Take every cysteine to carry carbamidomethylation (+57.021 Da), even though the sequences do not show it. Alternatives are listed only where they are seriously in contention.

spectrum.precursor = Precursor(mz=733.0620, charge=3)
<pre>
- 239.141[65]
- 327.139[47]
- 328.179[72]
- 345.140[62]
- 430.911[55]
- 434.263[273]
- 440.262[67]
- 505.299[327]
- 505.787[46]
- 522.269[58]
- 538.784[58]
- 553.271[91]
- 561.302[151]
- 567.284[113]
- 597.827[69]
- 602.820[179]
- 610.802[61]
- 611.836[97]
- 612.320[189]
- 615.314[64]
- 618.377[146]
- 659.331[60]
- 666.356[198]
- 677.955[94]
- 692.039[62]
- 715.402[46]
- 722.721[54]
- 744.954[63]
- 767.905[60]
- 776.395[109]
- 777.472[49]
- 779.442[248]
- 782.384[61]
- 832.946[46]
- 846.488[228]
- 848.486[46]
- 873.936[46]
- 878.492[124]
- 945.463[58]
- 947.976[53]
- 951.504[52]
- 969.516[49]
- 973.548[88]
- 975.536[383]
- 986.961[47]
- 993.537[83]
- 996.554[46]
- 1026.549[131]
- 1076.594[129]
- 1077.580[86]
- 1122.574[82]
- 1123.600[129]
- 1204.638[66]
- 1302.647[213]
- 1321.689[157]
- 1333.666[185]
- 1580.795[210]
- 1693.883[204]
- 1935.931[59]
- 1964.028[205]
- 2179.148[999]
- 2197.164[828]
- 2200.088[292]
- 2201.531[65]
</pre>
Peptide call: ATGHTVVLVDQTEDILAK(+72.02)SK, 80% / ATGHTVVLVDQTEDILAKSK(+72.02), 10%
Precursor neutral mass: 2196.164 Da
Peaks accounted for under the best match: 345.140 (int. DQT) | 434.263 (y3) | 505.299 (y4) | 561.302 (b11++) | 567.284 (b6) | 602.820 (y10++) | 611.836 (b12++) | 618.377 (y5) | 666.356 (b7) | 779.442 (b8) | 846.488 (y7) | 873.936 (b17-NH3++) | 878.492 (b9) | 975.536 (y8) | 993.537 (b10) | 1076.594 (y9) | 1204.638 (y10) | 1302.647 (y11-NH3) | 1333.666 (b13-H2O) | 1964.028 (b18) | 2197.164 (p)

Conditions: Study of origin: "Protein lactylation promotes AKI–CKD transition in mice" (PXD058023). Organism of origin: Mus musculus. Protease: trypsin. Spectra were acquired on timsTOF Pro. Fragments with a clear isotope pattern were recalculated as singly charged ions.